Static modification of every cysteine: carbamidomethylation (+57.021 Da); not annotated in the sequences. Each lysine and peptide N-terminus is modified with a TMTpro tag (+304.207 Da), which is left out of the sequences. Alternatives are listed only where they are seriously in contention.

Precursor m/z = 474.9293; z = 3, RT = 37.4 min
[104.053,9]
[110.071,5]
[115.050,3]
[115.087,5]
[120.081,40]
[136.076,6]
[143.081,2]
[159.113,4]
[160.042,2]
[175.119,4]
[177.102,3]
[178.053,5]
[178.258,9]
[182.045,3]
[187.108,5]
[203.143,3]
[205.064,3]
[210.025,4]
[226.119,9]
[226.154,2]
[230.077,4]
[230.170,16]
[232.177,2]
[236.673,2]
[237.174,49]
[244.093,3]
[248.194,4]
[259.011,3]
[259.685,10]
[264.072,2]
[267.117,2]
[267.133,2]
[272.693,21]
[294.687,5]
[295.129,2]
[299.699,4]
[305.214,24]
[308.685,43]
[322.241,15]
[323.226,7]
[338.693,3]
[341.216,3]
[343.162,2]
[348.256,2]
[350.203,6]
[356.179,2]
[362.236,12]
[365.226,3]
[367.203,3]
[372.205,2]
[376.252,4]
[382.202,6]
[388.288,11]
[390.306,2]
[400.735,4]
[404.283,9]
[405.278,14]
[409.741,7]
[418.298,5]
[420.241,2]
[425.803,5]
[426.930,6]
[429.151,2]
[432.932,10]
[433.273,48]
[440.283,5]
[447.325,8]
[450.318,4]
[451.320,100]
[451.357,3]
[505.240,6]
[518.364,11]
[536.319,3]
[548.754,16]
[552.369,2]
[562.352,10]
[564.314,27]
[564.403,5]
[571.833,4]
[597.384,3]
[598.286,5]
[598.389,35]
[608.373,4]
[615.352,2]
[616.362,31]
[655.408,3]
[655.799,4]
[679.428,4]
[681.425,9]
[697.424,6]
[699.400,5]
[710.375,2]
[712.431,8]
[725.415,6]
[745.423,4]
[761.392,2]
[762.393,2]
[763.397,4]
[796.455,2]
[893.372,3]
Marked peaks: 451.320 = y1 | 433.273 = b1 | 120.081 = imm. F | 598.389 = y2 | 564.314 = b2 | 305.214 = cleaved tag | 405.278 = a1 | 104.053 = imm. M | 712.431 = y4 | 299.699 = y2++ | 655.408 = y3 | 536.319 = a2 | 761.392 = b5-CH4SO
Top hit: QMM[+15.9949]GGFK, probability 0.98
Modified residues: oxidation on M3
Monoisotopic mass: 1421.7656 Da
Mass error: +0.3 ppm
Bond coverage: 6 of 6
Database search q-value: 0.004
Protein match: Protein kinase C and casein kinase substrate in neurons protein 2 (Pacsin2, Q9WVE8)
Taxon: Mus musculus
Observed mass: 1421.766 Da
Residues the ladder does not order: none

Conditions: The sample was taken from Mus musculus. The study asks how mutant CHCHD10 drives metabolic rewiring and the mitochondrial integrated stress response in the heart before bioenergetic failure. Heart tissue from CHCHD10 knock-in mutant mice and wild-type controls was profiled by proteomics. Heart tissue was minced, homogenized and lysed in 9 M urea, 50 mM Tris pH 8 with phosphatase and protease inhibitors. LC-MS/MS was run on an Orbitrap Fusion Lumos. Enzyme used for proteolysis: trypsin. Spectra were recorded on Orbitrap Fusion Lumos using HCD fragmentation.